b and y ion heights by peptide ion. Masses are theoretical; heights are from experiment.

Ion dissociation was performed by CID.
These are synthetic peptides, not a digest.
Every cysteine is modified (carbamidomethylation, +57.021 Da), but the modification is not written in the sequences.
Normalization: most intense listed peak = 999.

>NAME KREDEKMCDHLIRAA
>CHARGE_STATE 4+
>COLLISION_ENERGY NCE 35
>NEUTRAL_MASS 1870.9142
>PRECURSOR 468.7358
"m/z","интенсивность","отнесение"
"265.140","37","b4^2"
"272.184","37","y5^2"
"317.193","37","y3"
"340.714","130","y6^2"
"393.709","55","b6^2"
"398.227","37","y7^2"
"405.543","55","y10^3"
"414.246","37","b3"
"430.277","259","y4"
"443.861","166","b10^3"
"448.557","999","y11^3"
"459.229","74","b7^2"
"478.243","55","y8^2"
"481.555","55","b11^3"
"486.899","37","y12^3"
"529.273","721","b4"
"529.913","222","y13^3"
"543.361","426","y5"
"571.284","19","b13^3"
"581.947","333","y14^3"
"594.963","148","b14^3"
"596.758","55","b9^2"
"607.810","37","y10^2"
"658.315","74","b5"
"665.287","148","b10^2"
"672.332","55","y11^2"

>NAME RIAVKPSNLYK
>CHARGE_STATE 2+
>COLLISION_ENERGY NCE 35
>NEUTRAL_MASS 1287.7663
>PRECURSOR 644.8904
"m/z","интенсивность","отнесение"
"270.192","37","b2"
"310.176","222","y2"
"341.230","111","b3"
"423.260","166","y3"
"425.245","55","y7^2"
"433.764","55","b8^2"
"440.298","611","b4"
"474.779","19","y8^2"
"490.306","185","b9^2"
"510.298","19","y9^2"
"537.303","74","y4"
"566.840","204","y10^2"
"568.393","999","b5"
"571.838","518","b10^2"
"624.335","92","y5"
"665.446","19","b6"
"721.388","574","y6"
"752.478","19","b7"
"849.483","166","y7"
"866.521","204","b8"
"948.551","37","y8"
"979.605","500","b9"
"1019.588","55","y9"
"1132.672","148","y10"
"1142.668","222","b10"

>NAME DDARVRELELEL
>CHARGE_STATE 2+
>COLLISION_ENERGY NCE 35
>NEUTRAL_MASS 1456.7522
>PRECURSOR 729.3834
"m/z","интенсивность","отнесение"
"542.773","40","b9^2"
"614.356","999","y10^2"
"663.836","60","b11^2"
"671.870","190","y11^2"
"1000.567","10","y8"

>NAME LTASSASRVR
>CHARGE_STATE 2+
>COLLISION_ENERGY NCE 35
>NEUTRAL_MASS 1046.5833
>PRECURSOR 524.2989
"m/z","интенсивность","отнесение"
"175.119","539","y1"
"215.139","250","b2"
"274.187","210","y2"
"286.176","40","b3"
"294.682","60","y5^2"
"338.198","140","y6^2"
"373.208","230","b4"
"381.714","330","y7^2"
"387.709","30","b8^2"
"417.233","729","y8^2"
"430.288","110","y3"
"437.243","60","b9^2"
"460.240","70","b5"
"467.757","939","y9^2"
"517.320","370","y4"
"531.277","10","b6"
"588.358","250","y5"
"618.309","60","b7"
"675.390","280","y6"
"762.422","280","y7"
"774.410","529","b8"
"833.459","360","y8"
"873.479","999","b9"
"934.506","50","y9"

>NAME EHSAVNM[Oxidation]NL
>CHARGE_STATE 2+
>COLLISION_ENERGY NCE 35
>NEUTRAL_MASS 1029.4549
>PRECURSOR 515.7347
"m/z","интенсивность","отнесение"
"246.145","40","y2"
"393.180","50","y3"
"425.178","30","b4"
"450.187","180","b8^2"
"451.213","320","y8^2"
"507.223","999","y4"
"524.246","100","b5"
"606.292","10","y5"
"638.289","30","b6"
"764.361","20","y7"
"785.325","80","b7"
"899.368","30","b8"
"901.420","50","y8"

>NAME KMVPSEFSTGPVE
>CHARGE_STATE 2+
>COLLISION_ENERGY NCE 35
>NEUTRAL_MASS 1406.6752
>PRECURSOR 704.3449
"m/z","интенсивность","отнесение"
"260.143","10","b2"
"344.182","80","y3"
"359.211","460","b3"
"401.203","90","y4"
"456.264","30","b4"
"502.251","110","y5"
"543.296","20","b5"
"581.284","90","b11^2"
"589.283","220","y6"
"630.818","539","b12^2"
"672.339","210","b6"
"736.351","170","y7"
"819.407","290","b7"
"865.394","20","y8"
"906.439","160","b8"
"952.426","20","y9"
"1007.487","150","b9"
"1049.479","999","y10"
"1064.508","140","b10"
"1148.547","40","y11"
"1260.629","60","b12"
"1279.588","20","y12"

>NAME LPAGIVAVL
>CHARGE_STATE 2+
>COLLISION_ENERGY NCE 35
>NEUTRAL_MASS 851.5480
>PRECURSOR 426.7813
"m/z","интенсивность","отнесение"
"132.102","140","y1"
"211.144","10","b2"
"231.170","50","y2"
"302.207","40","y3"
"339.203","20","b4"
"401.276","230","y4"
"452.287","280","b5"
"514.360","10","y5"
"551.355","40","b6"
"622.392","180","b7"
"642.419","20","y7"
"721.461","999","b8"

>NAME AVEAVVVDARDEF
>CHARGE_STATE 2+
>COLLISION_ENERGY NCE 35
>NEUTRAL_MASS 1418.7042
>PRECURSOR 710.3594
"m/z","интенсивность","отнесение"
"295.129","20","y2"
"300.155","60","b3"
"371.193","190","b4"
"376.664","10","y6^2"
"410.156","110","y3"
"426.198","20","y7^2"
"470.261","559","b5"
"505.785","120","b10^2"
"525.267","20","y9^2"
"560.785","50","y10^2"
"563.299","220","b11^2"
"566.257","250","y4"
"569.329","609","b6"
"625.307","120","y11^2"
"627.820","999","b12^2"
"637.294","629","y5"
"668.398","529","b7"
"674.841","70","y12^2"
"752.321","729","y6"
"783.425","210","b8"
"851.389","729","y7"
"854.462","220","b9"
"950.458","769","y8"
"1010.563","559","b10"
"1049.526","120","y9"
"1120.563","70","y10"
"1125.590","140","b11"
"1249.606","30","y11"
"1254.632","250","b12"

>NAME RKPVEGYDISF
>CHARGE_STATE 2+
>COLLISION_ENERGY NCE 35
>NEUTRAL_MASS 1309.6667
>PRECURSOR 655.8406
"m/z","интенсивность","отнесение"
"253.118","240","y2"
"285.203","70","b2"
"366.202","70","y3"
"382.256","20","b3"
"473.243","789","b8^2"
"481.229","220","y4"
"529.785","979","b9^2"
"573.301","999","b10^2"
"577.790","30","y10^2"
"610.367","330","b5"
"644.293","50","y5"
"667.389","80","b6"
"701.314","30","y6"
"830.452","310","b7"
"929.425","20","y8"
"945.479","490","b8"
"1026.478","90","y9"
"1058.563","360","b9"
"1145.595","60","b10"

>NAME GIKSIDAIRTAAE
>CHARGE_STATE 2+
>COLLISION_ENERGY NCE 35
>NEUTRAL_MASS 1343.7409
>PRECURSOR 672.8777
"m/z","интенсивность","отнесение"
"219.098","30","y2"
"299.208","50","b3"
"330.687","10","y6^2"
"343.198","130","b7^2"
"386.240","100","b4"
"391.182","40","y4"
"477.790","50","b9^2"
"480.261","20","y9^2"
"499.324","150","b5"
"523.777","40","y10^2"
"528.314","70","b10^2"
"547.283","410","y5"
"563.833","270","b11^2"
"587.825","999","y11^2"
"599.351","500","b12^2"
"614.351","330","b6"
"644.367","40","y12^2"
"660.367","140","y6"
"685.388","40","b7"
"731.405","589","y7"
"798.472","170","b8"
"846.432","829","y8"
"954.573","130","b9"
"959.516","470","y9"
"1046.548","949","y10"
"1055.621","30","b10"
"1126.658","60","b11"
"1174.643","70","y11"
"1197.695","30","b12"

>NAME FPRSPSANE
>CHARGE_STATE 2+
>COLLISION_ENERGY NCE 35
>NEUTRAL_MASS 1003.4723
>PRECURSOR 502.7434
"m/z","интенсивность","отнесение"
"148.060","40","y1"
"245.128","190","b2"
"262.103","290","y2"
"333.140","70","y3"
"372.195","60","b7^2"
"401.230","70","b3"
"420.173","80","y4"
"429.209","999","y8^2"
"488.262","140","b4"
"517.225","100","y5"
"585.314","20","b5"
"604.257","70","y6"
"672.346","150","b6"
"743.383","699","b7"
"760.358","120","y7"
"857.426","310","b8"

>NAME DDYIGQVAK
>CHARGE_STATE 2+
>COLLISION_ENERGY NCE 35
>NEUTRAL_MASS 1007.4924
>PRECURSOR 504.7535
"m/z","интенсивность","отнесение"
"147.113","20","y1"
"218.150","140","y2"
"231.061","180","b2"
"317.218","180","y3"
"389.727","150","y7^2"
"394.124","999","b3"
"445.277","70","y4"
"447.240","20","y8^2"
"564.230","50","b5"
"615.382","689","y6"
"692.289","50","b6"
"778.446","500","y7"
"791.357","90","b7"
"862.394","150","b8"

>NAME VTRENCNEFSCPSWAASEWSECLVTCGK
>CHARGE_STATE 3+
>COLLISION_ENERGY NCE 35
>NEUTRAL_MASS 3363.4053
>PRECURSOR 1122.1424
"m/z","интенсивность","отнесение"
"364.165","100","y3"
"437.695","10","b7^2"
"465.213","410","y4"
"483.723","20","y8^2"
"486.267","10","b4"
"502.217","30","b8^2"
"527.239","20","y9^2"
"564.281","170","y5"
"575.751","10","b9^2"
"600.310","50","b5"
"620.278","60","y10^2"
"677.365","130","y6"
"684.800","20","y11^2"
"699.282","30","b11^2"
"728.316","30","y12^2"
"747.809","20","b12^2"
"760.341","50","b6"
"791.325","50","b13^2"
"837.396","330","y7"
"874.384","80","b7"
"884.364","200","b14^2"
"892.393","100","y15^2"
"919.883","170","b15^2"
"935.909","30","y16^2"
"955.401","300","b16^2"
"966.438","340","y8"
"984.435","999","y17^2"
"998.917","100","b17^2"
"1003.426","250","b8"
"1053.470","659","y9"
"1063.439","290","b18^2"
"1064.450","420","y18^2"
"1107.966","190","y19^2"
"1150.495","250","b9"
"1156.478","180","b19^2"
"1181.500","190","y20^2"
"1199.994","80","b20^2"
"1237.527","270","b10"
"1239.550","689","y10"
"1246.022","60","y21^2"
"1264.516","180","b21^2"
"1303.043","10","y22^2"
"1344.531","120","b22^2"
"1368.592","250","y11"
"1383.059","110","y23^2"
"1397.557","549","b11"
"1401.073","140","b23^2"
"1440.080","30","y24^2"
"1450.607","759","b24^2"
"1455.624","450","y12"
"1494.610","50","b12"
"1501.131","80","b25^2"
"1504.601","60","y25^2"
"1526.661","310","y13"
"1581.146","90","b26^2"
"1581.642","220","b13"
"1582.652","110","y26^2"
"1597.698","320","y14"
"1609.657","80","b27^2"
"1767.721","50","b14"
"1783.778","30","y15"
"1838.758","50","b15"
"1909.796","30","b16"
"1967.863","40","y17"
"1996.828","20","b17"